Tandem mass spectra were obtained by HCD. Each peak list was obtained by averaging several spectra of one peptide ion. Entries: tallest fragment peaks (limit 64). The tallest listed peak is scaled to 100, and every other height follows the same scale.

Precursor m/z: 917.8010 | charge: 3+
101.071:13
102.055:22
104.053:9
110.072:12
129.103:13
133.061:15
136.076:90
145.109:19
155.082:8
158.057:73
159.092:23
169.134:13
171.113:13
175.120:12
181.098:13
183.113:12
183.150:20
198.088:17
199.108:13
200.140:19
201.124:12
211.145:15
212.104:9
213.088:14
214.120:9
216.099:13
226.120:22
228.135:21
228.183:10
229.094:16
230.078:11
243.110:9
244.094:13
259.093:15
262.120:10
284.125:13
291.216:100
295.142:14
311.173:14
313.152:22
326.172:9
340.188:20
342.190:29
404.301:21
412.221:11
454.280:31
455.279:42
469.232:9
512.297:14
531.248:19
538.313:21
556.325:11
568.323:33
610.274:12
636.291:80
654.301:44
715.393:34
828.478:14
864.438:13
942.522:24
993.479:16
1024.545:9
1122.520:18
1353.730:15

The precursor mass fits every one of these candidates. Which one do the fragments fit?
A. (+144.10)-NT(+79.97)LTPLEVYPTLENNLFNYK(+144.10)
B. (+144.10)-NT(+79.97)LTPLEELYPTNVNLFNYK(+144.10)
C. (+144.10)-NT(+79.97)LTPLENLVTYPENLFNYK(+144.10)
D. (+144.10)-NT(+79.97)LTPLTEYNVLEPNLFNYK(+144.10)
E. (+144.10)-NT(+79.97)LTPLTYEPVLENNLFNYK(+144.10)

Answer B: (+144.10)-NT(+79.97)LTPLEELYPTNVNLFNYK(+144.10).

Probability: 0.98
Fragment ions: 291.216 y1, 136.076 Imm-Y, 636.291 b4-H2O, 654.301 b4, 455.279 b3-H3PO4, 715.393 y4, 568.323 y3, 454.280 y2, 342.190 b2-H3PO4, 942.522 y6, 313.152 internal PTN, 102.055 Imm-E, 228.135 internal NL, 340.188 internal PLE, 183.150 internal PL-CO, 145.109 intact tag, 200.140 internal NL-CO, 1122.520 b8, 198.088 internal TN-H2O, 993.479 b7, 1353.730 y10, 259.093 internal EE, 211.145 internal PL, 295.142 internal PTN-H2O, 828.478 y5, 864.438 b6, 199.108 internal TP, 171.113 internal TP-CO, 181.098 internal TP-H2O, 216.099 internal TN, 412.221 internal PTNV, 556.325 b4-H3PO4, 262.120 internal FN, 469.232 internal PLEE, 214.120 internal NV, 1024.545 b8-H3PO4